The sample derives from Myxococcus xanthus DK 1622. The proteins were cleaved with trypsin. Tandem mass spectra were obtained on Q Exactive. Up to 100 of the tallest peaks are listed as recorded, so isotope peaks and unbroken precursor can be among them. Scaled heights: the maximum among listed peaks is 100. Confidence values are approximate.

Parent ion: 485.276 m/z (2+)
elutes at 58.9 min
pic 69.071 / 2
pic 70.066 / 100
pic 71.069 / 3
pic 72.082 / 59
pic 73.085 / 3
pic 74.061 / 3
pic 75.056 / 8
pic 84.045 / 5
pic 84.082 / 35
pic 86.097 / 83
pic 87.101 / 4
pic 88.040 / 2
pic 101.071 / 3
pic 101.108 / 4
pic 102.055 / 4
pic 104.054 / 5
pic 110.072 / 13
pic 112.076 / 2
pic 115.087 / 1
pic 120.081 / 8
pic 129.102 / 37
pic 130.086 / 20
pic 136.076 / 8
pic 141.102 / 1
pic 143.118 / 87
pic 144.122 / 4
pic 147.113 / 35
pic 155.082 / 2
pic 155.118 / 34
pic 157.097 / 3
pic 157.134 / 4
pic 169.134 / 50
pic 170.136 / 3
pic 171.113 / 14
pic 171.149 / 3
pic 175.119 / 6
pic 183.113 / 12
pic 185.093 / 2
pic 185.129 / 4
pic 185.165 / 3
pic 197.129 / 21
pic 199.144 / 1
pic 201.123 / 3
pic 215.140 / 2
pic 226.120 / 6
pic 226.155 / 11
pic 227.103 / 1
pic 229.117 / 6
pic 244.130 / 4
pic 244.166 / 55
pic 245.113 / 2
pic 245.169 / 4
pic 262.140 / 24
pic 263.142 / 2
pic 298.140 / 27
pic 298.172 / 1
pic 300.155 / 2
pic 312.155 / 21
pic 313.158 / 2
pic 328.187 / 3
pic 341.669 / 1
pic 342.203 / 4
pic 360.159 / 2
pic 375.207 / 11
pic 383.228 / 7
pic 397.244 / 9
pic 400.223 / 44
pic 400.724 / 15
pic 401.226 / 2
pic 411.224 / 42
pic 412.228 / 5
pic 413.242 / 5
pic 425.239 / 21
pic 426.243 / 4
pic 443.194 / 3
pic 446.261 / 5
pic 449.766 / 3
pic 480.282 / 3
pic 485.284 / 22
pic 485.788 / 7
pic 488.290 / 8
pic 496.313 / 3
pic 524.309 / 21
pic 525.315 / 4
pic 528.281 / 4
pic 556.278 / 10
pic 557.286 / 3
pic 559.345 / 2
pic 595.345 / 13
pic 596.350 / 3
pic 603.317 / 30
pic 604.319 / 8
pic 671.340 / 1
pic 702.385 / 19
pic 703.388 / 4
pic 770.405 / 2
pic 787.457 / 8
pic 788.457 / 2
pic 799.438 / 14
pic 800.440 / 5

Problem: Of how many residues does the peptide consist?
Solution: Length: 9 residues.

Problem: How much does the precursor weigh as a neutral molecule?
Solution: Taking the proton mass 1.00728 off the m/z and then multiplying by 2 gives 968.537 Da.

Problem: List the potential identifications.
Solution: GIPVDIMPK
Confidence in the match: 0.99

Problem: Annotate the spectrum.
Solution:
* 70.07 = imm P
* 71.07 = imm P isotope
* 72.08 = imm V
* 73.09 = imm V isotope
* 84.08 = imm K-NH3
* 86.10 = imm L/I
* 87.10 = imm L/I isotope
* 88.04 = imm D
* 101.11 = imm K
* 104.05 = imm M
* 129.10 = y1-H2O
* 130.09 = y1-NH3
* 143.12 = a2
* 144.12 = a2 isotope
* 147.11 = y1
* 169.13 = PV-CO internal
* 170.14 = PV-CO internal isotope
* 171.11 = b2
* 197.13 = PV internal
* 201.12 = DI-CO internal
* 226.16 = y2-H2O
* 229.12 = DI internal
* 244.17 = y2
* 245.17 = y2 isotope
* 312.16 = PVD internal
* 313.16 = PVD internal isotope
* 328.19 = VDI internal
* 360.16 = DIM internal
* 375.21 = y3
* 400.22 = y7²⁺
* 400.72 = y7²⁺ isotope
* 401.23 = y7²⁺ 2nd isotope
* 425.24 = IPVD internal
* 426.24 = IPVD internal isotope
* 488.29 = y4
* 556.28 = PVDIM internal
* 557.29 = PVDIM internal isotope
* 595.35 = b6
* 596.35 = b6 isotope
* 603.32 = y5
* 604.32 = y5 isotope
* 702.39 = y6
* 703.39 = y6 isotope
* 799.44 = y7
* 800.44 = y7 isotope

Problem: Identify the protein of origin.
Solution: DNA topoisomerase (ATP-hydrolyzing) (MXAN_2483, Q1D9H0), residues 80 to 88.

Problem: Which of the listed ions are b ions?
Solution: b2 and b6.

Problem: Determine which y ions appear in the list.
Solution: y1, y2, y3, y4, y5, y6 and y7.